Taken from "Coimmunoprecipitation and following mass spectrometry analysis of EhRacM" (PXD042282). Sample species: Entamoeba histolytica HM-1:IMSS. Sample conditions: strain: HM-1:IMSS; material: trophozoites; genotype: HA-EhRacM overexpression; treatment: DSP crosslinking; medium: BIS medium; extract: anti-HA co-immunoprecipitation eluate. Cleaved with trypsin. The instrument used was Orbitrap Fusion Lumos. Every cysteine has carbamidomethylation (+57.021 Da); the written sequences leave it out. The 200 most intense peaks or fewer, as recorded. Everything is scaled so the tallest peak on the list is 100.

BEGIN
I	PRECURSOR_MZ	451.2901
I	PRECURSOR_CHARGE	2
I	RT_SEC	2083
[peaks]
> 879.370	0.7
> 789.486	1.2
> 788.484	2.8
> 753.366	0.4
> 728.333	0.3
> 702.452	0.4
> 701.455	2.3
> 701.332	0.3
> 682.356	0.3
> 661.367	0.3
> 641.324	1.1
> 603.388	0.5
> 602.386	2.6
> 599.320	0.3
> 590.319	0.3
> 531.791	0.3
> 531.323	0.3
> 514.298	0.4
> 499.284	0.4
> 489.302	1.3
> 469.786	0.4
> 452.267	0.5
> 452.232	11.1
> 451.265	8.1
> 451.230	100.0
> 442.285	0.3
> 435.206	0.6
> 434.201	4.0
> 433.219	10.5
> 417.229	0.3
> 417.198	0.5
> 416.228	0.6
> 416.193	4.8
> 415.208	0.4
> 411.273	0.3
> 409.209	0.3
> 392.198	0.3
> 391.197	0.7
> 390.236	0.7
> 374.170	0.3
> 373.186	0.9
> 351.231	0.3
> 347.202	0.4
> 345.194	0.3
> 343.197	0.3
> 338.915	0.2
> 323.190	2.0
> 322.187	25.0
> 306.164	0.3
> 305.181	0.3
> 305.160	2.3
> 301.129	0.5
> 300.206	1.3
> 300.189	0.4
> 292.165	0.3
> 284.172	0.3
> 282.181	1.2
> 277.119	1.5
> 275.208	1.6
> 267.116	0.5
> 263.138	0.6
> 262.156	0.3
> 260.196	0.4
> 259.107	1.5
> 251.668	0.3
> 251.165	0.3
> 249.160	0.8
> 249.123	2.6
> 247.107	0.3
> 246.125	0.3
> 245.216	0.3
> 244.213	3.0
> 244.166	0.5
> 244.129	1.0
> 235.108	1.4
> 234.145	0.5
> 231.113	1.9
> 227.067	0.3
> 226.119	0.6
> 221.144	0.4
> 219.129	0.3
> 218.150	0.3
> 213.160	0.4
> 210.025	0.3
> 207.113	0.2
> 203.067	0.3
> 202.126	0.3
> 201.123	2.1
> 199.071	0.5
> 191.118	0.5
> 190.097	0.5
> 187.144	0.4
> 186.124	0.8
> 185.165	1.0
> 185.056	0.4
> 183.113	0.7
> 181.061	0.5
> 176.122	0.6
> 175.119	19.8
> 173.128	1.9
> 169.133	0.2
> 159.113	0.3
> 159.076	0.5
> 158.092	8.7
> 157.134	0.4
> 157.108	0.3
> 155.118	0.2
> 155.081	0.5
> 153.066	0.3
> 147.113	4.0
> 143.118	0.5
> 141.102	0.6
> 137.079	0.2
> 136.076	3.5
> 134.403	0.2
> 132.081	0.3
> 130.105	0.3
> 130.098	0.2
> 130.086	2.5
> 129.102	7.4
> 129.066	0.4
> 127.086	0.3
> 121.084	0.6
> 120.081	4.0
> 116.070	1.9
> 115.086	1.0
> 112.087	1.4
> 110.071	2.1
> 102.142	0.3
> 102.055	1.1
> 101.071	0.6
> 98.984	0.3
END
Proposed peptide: LSVLVDKK
Confidence: 99%
Modified residues: none
Theoretical neutral mass: 900.5644 Da
Intensity explained: 12%
Bond coverage: 7 of 7
Order not shown by the fragments: none
Peak labels:
y1	147.113
y2	275.208
y3	390.236
y4	489.302
y5	602.386
y6	701.455
y6²⁺	351.231
y7	788.484
b2	201.123
b3	300.189
y1-H2O	129.102
y1-NH3	130.086
b2-H2O	183.113
b3-H2O	282.181
a2	173.128
precursor-H2O²⁺	442.285
y1-H2O iso1	130.105
b2 iso1	202.126
y5 iso1	603.388
y6 iso1	702.452
y7 iso1	789.486